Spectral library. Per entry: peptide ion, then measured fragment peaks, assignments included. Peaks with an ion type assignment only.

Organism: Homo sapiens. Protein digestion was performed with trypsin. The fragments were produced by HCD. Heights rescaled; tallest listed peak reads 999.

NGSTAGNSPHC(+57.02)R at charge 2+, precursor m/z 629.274
110.0715: 220 (Imm-H)
112.0871: 285 (Imm-R-NH3)
157.1090: 76 (y1-H2O)
172.0711: 448 (b2)
175.1191: 999 (y1)
241.0920: 187 (b3-H2O)
259.1037: 198 (b3)
335.1490: 228 (y2)
342.1403: 203 (b4-H2O)
414.1808: 77 (y7(2+))
449.6998: 86 (y8(2+))
472.2069: 76 (y3)
491.2150: 71 (y9-H2O(2+))
543.7414: 92 (y10(2+))
569.2625: 599 (y4)
572.2475: 82 (y11(2+))
620.7577: 71 (parent-NH3(2+))
656.2921: 364 (y5)
770.3393: 188 (y6)
827.3576: 904 (y7)
898.3948: 533 (y8)
999.4426: 439 (y9)
Probability correct: 99%

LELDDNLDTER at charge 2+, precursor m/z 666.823
175.1196: 127 (y1)
215.1400: 668 (a2)
229.1207: 53 (int. LD)
243.1351: 808 (b2)
304.1624: 31 (y2)
405.2123: 173 (y3)
471.2426: 29 (b4)
520.2393: 263 (y4)
545.7596: 29 (y9(2+))
546.2604: 38 (y9(2+) M+1)
633.3219: 176 (y5)
747.3669: 219 (y6)
862.3940: 422 (y7)
977.4245: 704 (y8)
1090.5056: 999 (y9)
1219.5632: 114 (y10)
Probability correct: 99%